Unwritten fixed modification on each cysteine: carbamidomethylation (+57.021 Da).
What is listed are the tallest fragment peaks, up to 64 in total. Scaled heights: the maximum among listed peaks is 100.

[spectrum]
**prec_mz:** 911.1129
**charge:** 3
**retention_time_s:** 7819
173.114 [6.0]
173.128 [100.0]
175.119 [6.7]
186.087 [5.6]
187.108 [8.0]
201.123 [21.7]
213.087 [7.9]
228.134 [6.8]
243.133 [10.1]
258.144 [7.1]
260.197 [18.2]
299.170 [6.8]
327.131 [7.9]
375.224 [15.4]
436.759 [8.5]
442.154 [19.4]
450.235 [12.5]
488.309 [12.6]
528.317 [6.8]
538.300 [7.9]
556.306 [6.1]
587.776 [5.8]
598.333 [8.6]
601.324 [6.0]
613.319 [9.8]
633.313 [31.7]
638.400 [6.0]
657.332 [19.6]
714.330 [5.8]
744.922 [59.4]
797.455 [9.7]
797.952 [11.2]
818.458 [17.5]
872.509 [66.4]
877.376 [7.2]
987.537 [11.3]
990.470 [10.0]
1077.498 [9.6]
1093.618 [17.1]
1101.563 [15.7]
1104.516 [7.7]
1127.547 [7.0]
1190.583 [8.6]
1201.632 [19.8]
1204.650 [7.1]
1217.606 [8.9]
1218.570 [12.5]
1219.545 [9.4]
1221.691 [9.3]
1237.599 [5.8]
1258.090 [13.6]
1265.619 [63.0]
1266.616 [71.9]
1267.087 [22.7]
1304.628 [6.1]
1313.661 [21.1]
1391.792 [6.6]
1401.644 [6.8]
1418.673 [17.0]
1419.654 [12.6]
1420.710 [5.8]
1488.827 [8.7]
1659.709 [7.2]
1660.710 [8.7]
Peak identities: y2 at 260.197, y3 at 375.224, y4 at 488.309, y8 at 872.509, y8^2 at 436.759, y9 at 987.537, y12 at 1313.661, y12^2 at 657.332, y20^2 at 1127.547, y22^2 at 1237.599, b2 at 201.123, b3 at 258.144, b10 at 1077.498, b11 at 1190.583, b12 at 1304.628, b13 at 1418.673, b13-17 at 1401.644, a2 at 173.128, int IGG at 228.134, int NPD at 327.131, int PDND at 442.154, int PSSIID at 613.319
Interpretation: SIGGYGELHYINNPDNDPSSIIDLK
Conf.: secure
Mods: none | Formula: C120H183N31O42 | Precursor error: +1.2 ppm | Explained intensity: 41% | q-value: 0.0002 | Source protein: Uncharacterized protein aq_1259 (aq_1259, O67300) | Neutral mass: 2730.317 Da | Termini: one end was not made by the enzyme | Order not shown by the fragments: S1-I2, G4-Y5, G6-Y10, P14-N16, P18-I21, L24-K25

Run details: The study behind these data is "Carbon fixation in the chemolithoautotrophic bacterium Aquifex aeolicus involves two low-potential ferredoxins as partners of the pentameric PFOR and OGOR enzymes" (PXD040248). The sample comes from Aquifex aeolicus. The sample: strain: VF5; material: cells; medium: SME mineral medium with thiosulfate under H2/CO2; time: late exponential phase; extract: total protein extract (5% SDS), S-Trap digestion. Proteolytic enzyme: trypsin. Spectra from Q Exactive, fragmentation method HCD.